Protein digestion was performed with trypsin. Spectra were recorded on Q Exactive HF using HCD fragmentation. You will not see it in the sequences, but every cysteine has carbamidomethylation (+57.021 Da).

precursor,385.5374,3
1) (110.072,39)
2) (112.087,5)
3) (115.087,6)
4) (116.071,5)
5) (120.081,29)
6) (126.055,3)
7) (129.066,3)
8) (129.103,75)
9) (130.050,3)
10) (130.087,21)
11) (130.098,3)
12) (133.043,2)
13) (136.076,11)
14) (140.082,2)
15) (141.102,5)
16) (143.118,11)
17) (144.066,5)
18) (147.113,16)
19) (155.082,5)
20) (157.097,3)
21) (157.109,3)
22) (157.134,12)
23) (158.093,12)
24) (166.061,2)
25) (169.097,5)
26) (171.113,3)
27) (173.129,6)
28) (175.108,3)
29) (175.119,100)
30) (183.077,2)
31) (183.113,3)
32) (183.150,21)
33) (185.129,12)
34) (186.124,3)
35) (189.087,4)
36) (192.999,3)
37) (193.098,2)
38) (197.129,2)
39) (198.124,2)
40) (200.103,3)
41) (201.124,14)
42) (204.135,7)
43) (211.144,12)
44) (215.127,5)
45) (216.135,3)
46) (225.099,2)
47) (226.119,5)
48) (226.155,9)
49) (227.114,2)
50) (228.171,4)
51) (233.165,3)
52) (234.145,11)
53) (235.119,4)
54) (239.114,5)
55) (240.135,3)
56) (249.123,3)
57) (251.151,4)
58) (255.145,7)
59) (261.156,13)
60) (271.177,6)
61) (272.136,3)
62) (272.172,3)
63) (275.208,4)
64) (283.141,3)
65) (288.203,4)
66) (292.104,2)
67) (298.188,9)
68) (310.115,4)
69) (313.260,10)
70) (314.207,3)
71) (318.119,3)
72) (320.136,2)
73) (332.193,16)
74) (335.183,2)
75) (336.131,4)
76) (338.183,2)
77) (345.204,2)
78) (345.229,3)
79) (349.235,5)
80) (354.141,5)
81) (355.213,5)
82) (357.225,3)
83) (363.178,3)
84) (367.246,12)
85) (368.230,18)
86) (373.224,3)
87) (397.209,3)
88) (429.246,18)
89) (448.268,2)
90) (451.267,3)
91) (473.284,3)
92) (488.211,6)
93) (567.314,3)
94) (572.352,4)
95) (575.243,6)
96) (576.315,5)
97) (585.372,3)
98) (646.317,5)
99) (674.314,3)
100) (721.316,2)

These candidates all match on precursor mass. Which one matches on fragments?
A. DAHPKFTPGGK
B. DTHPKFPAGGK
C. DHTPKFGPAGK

It's B: DTHPKFPAGGK. Matching the b and y ions to the spectrum gives 3 for A, 8 for B and 6 for C.

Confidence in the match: 99%
Annotated peaks: H immonium (110.072), F immonium (120.081), y1-H2O (129.103), y1-NH3 (130.087), y1 (147.113), y2-H2O (186.124), a2 (189.087), y2 (204.135), y5(2+) (215.127), int(PAG) (226.119), y3 (261.156), int(PAGG) (283.141), y4 (332.193), b3-H2O (336.131), b3 (354.141), int(PKF) (373.224), y5 (429.246), y6 (576.315)